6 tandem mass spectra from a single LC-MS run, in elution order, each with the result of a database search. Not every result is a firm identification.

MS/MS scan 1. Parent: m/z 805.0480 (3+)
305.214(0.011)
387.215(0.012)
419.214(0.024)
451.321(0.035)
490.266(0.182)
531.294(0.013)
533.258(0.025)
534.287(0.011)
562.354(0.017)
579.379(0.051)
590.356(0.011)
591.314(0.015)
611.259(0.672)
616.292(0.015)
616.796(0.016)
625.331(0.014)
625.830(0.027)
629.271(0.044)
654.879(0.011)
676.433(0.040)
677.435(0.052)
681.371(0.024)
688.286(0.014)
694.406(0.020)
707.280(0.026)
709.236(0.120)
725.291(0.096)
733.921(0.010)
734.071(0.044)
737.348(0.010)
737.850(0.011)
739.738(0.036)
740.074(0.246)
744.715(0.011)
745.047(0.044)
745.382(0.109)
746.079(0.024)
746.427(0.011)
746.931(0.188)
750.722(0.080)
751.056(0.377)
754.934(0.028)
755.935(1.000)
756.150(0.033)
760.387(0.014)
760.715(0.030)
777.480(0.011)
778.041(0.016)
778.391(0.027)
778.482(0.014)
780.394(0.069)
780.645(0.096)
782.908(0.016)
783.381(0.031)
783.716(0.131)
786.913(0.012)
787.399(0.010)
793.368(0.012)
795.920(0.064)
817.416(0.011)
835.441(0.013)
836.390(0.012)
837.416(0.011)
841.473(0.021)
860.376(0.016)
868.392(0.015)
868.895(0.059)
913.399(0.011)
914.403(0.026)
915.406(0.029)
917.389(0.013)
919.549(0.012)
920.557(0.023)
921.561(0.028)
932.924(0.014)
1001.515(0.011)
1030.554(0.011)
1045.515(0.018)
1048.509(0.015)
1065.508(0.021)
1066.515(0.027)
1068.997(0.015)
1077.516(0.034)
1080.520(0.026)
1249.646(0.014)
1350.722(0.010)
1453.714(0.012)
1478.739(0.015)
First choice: (+304.21)-RNM(+15.99)DNNPS(+79.97)NQFDQK(+304.21) isolated at M+1 - 90%
Peak annotations:
- y1+, 451.321
- y2+, 579.379
- y3+, 694.406
- y4+, 841.473
- b4+, 837.416
- b4++, 419.214
- b6+, 1065.508
- b6++, 533.258
- b12++, 917.389
- y2-NH3+, 562.354
- y8-H3PO4+, 1249.646
- y8-H3PO4++, 625.331
- b6-CH4SO+, 1001.515
- b8-H3PO4++, 616.292
- b10-H3PO4++, 737.348
- b12-H3PO4++, 868.392
- prec-CH4SO+++, 783.381
- intact tag, 305.214
- b8-H3PO4++ iso1, 616.796
- y8-H3PO4++ iso1, 625.830
- b10-H3PO4++ iso1, 737.850
- prec-CH4SO+++ iso1, 783.716
- b12-H3PO4++ iso1, 868.895
- b6+ iso1, 1066.515

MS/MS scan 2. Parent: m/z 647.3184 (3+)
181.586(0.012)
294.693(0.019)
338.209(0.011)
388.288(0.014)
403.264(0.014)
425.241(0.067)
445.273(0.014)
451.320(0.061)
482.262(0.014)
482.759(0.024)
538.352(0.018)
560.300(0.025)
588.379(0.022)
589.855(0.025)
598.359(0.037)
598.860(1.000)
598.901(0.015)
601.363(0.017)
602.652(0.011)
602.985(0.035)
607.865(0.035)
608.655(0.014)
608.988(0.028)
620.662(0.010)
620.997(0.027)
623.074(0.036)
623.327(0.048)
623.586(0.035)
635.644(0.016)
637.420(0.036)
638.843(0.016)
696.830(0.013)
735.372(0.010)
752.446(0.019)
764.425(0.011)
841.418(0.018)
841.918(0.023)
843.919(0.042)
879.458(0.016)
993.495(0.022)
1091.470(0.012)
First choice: (+304.21)-S(+79.97)NIYN(+0.98)NSSSHK(+304.21) - 80%
Peak annotations:
- y1+, 451.320
- y2+, 588.379
- y2++, 294.693
- y3++, 338.209
- y5++, 425.241
- y6++, 482.262
- b6+, 1091.470
- b3-H3PO4+, 601.363
- b4-H3PO4+, 764.425
- b5-H3PO4+, 879.458
- b6-H3PO4+, 993.495

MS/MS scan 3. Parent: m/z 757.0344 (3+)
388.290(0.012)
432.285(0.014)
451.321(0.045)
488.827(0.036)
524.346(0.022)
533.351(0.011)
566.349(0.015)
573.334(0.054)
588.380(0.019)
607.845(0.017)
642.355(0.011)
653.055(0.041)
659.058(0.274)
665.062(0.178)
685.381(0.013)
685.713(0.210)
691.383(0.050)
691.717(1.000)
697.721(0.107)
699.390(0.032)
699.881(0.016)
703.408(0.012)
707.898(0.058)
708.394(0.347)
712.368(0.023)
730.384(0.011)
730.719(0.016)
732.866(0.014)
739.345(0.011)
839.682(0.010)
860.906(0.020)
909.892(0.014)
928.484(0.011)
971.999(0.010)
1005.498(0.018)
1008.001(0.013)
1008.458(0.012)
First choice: (+304.21)-K(+304.21)GS(+79.97)IAS(+79.97)SS(+79.97)HDK(+304.21) - 45% or (+304.21)-K(+304.21)GS(+79.97)IAS(+79.97)S(+79.97)SHDK(+304.21) - 35% or (+304.21)-K(+304.21)GS(+79.97)IASS(+79.97)S(+79.97)HDK(+304.21) - 10%
Localization is not certain.
Peak annotations, assuming the first:
- y1+, 451.321
- y2+, 566.349
- y3+, 703.408
- b5++, 573.334
- b10++, 909.892
- b3-H3PO4++, 432.285
- b4-H3PO4++, 488.827
- b5-H3PO4++, 524.346
- b6-H3PO4++, 607.845
- b10-H3PO4++, 860.906

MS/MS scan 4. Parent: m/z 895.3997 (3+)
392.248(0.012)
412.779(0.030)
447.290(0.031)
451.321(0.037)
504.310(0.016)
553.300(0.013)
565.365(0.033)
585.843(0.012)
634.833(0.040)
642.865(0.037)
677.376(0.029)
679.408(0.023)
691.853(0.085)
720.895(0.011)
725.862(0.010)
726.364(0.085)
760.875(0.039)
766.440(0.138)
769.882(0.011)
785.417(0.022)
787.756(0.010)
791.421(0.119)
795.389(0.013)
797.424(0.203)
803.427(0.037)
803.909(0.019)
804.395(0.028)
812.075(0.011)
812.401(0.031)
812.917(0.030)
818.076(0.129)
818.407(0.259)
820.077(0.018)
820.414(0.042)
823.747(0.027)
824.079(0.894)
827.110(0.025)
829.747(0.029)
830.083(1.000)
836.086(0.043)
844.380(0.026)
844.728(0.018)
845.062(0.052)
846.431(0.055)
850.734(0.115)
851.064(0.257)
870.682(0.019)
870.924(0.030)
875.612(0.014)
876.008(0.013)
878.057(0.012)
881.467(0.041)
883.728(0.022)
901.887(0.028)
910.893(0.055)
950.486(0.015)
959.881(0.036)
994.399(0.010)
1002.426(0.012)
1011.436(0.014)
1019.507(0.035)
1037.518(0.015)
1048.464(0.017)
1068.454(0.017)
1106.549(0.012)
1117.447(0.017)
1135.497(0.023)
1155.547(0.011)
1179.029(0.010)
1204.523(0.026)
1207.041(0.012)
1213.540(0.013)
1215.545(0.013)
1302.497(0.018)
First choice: (+304.21)-SK(+304.21)S(+79.97)NYNS(+79.97)SS(+79.97)DSNNK(+304.21) - 90%
Peak annotations:
- y1+, 451.321
- y2+, 565.365
- y3+, 679.408
- y4+, 766.440
- y5+, 881.467
- y6+, 1048.464
- y7+, 1135.497
- y8+, 1302.497
- b1+, 392.248
- b2++, 412.779
- b4++, 553.300
- b5++, 634.833
- b6++, 691.853
- b10++, 959.881
- b13++, 1117.447
- y6-H3PO4+, 950.486
- y7-H3PO4+, 1037.518
- y8-H3PO4+, 1204.523
- b3-H3PO4++, 447.290
- b4-H3PO4++, 504.310
- b5-H3PO4++, 585.843
- b6-H3PO4++, 642.865
- b7-H3PO4++, 726.364
- b8-H3PO4++, 769.882
- b10-H3PO4++, 910.893
- b11-H2O++, 994.399
- b12-H3PO4++, 1011.436
- b13-H3PO4++, 1068.454

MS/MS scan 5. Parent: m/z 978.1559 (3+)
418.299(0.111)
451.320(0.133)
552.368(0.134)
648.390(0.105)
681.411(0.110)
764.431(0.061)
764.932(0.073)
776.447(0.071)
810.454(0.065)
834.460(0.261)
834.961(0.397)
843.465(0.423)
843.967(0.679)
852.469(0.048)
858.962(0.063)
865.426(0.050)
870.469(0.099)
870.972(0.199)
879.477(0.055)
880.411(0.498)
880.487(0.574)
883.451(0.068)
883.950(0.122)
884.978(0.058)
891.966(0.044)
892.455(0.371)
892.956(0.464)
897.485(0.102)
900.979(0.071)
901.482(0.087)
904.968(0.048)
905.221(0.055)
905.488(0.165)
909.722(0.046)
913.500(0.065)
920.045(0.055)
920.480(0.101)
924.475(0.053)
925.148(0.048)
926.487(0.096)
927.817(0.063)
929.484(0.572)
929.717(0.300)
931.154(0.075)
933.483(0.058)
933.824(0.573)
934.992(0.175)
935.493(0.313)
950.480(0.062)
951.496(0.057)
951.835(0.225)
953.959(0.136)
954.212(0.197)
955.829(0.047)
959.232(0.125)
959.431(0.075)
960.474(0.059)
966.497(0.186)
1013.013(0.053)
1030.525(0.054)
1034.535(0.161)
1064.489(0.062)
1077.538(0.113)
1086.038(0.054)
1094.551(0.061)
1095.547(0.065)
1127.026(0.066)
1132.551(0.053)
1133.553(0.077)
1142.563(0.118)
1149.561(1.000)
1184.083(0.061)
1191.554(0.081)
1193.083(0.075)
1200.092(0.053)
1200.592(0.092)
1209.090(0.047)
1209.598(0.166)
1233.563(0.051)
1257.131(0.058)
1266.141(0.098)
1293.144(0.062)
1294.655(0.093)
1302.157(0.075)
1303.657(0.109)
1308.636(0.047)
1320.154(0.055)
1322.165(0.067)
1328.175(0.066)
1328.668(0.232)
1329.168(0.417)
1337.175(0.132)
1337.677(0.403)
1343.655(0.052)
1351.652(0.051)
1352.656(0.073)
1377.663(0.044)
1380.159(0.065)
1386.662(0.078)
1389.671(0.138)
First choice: (+304.21)-LTEQEEN(+0.98)GTK(+304.21)ES(+79.97)SEETK(+304.21) - 90%
Peak annotations:
- y1+, 451.320
- y2+, 552.368
- y3+, 681.411
- y4+, 810.454
- y5+, 897.485
- y6+, 1064.489
- y10++, 892.455
- b1+, 418.299
- b3+, 648.390
- b4+, 776.447
- b5+, 905.488
- b6+, 1034.535
- b7+, 1149.561
- b10++, 870.469
- b11++, 934.992
- y5-H2O+, 879.477
- y7-H3PO4+, 1095.547
- y8-H3PO4++, 764.431
- y10-H3PO4++, 843.465
- y10-H2O++, 883.451
- y11-H3PO4++, 900.979
- y16-H3PO4++, 1209.090
- b11-NH3++, 926.487
- b13-H3PO4++, 1013.013
- b14-H3PO4++, 1077.538
- y8-H3PO4++ iso1, 764.932
- y10-H3PO4++ iso1, 843.967
- b10++ iso1, 870.972
- y10-H2O++ iso1, 883.950
- y10++ iso1, 892.956
- y11-H3PO4++ iso1, 901.482
- b11++ iso1, 935.493

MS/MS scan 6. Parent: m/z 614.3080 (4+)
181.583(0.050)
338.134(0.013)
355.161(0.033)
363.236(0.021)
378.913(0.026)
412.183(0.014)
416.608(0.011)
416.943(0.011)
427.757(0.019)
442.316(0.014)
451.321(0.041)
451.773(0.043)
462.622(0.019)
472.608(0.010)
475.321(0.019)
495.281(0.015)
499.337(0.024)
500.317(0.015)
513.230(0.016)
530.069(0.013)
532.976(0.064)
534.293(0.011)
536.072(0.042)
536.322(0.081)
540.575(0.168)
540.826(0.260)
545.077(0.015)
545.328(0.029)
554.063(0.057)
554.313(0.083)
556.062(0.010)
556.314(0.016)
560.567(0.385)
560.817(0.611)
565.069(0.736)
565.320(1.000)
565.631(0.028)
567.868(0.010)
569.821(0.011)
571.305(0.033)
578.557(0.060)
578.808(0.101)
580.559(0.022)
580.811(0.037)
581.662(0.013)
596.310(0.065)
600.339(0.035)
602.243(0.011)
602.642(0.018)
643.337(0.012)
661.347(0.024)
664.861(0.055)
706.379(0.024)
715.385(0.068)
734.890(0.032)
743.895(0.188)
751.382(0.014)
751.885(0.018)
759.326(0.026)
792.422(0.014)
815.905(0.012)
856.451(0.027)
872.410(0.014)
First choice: (+304.21)-GLLHEGS(+79.97)LSQEDHTNK(+304.21) isolated at M+1 - 20% or (+304.21)-GLLHEGSLSQEDHT(+79.97)NK(+304.21) isolated at M+1 - 10% or (+304.21)-GLLHEGSLS(+79.97)QEDHTNK(+304.21) isolated at M+1 - 5%
Localization is not certain.
Peak annotations, assuming the first:
- y1+, 451.321
- b2+, 475.321
- b4++, 363.236
- b5++, 427.757
- b8++, 596.310
- y11-H3PO4++, 751.382
- y12-H3PO4++, 815.905
- y11-H3PO4++ iso1, 751.885

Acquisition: Organism(s): Plasmodium falciparum 3D7. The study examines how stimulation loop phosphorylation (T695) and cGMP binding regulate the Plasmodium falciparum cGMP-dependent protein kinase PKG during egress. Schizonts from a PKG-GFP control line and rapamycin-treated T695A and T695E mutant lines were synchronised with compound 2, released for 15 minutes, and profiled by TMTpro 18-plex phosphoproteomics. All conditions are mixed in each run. Sample details: strain: 3D7; material: schizonts; treatment: compound 2 for 2 h then washout for 15 min; extract: phosphopeptides (SMOAC TiO2 and Fe-NTA), high pH reversed-phase fraction; tmt mix: PKG-GFP control, pkg T695A and pkg T695E lines (rapamycin treated), 3 biological x 2 technical replicates; fraction: 4. Cleaved with trypsin. Mass spectrometer Orbitrap Eclipse, fragmentation CID.